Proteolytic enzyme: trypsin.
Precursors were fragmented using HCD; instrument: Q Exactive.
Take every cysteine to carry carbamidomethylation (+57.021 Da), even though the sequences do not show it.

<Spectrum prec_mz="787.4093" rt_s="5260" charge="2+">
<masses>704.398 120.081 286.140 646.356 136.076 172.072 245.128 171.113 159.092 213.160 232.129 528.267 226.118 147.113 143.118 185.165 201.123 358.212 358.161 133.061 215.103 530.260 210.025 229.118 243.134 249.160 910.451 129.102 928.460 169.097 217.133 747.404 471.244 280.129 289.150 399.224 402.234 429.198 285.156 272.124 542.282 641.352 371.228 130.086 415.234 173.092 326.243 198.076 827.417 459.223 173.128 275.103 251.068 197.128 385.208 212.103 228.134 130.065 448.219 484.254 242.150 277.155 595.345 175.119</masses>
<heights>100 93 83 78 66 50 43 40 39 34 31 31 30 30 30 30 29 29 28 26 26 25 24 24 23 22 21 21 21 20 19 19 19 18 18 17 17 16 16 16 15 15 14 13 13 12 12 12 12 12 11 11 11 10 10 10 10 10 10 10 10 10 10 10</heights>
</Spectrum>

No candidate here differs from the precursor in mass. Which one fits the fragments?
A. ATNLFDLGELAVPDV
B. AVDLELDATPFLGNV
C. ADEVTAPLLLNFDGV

It's B: AVDLELDATPFLGNV. b and y ions matched in the spectrum: 1 for A, 12 for B and 0 for C.

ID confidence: 99%
Matched peaks: [(120.08, "immonium F"), (143.12, "a2"), (171.11, "b2"), (215.10, "y2-NH3"), (232.13, "y2"), (272.12, "y3-NH3"), (285.16, "internal LGN"), (286.14, "b3"), (289.15, "y3"), (358.16, "internal DLE"), (358.21, "internal PFL"), (371.23, "a4"), (385.21, "y4-NH3"), (399.22, "b4"), (402.23, "y4"), (415.23, "internal PFLG"), (429.20, "internal ELDA"), (471.24, "internal DLEL"), (528.27, "b5"), (641.35, "b6"), (646.36, "y6"), (747.40, "y7"), (827.42, "b8"), (910.45, "b9-H2O"), (928.46, "b9")]